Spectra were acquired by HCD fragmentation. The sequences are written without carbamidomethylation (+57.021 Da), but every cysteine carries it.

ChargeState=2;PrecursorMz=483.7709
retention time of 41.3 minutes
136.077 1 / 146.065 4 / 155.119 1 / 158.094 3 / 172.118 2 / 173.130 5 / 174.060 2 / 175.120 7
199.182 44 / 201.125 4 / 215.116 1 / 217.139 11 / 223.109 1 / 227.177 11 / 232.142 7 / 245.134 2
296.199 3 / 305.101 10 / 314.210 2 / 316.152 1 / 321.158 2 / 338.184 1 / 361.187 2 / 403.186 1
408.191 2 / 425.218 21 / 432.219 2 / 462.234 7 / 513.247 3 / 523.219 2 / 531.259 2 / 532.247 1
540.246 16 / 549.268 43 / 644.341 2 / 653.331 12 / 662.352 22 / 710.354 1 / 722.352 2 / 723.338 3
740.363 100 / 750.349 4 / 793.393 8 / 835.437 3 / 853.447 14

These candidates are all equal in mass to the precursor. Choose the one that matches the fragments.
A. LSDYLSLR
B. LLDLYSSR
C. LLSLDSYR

The answer is C, LLSLDSYR.

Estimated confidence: near certain
Labelled peaks:
136.077  immonium Y
158.094  y1-NH3+
173.130  internal-LS-CO
175.120  y1+
199.182  a2+
201.125  internal-LS
227.177  b2+
296.199  b3-H2O+
314.210  b3+
316.152  internal-SLD
321.158  y2-NH3+
338.184  y2+
403.186  internal-SLDS
408.191  y3-NH3+
425.218  y3+
523.219  y4-NH3+
540.246  y4+
653.331  y5+
722.352  y6-H2O+
723.338  y6-NH3+
740.363  y6+
835.437  y7-H2O+
853.447  y7+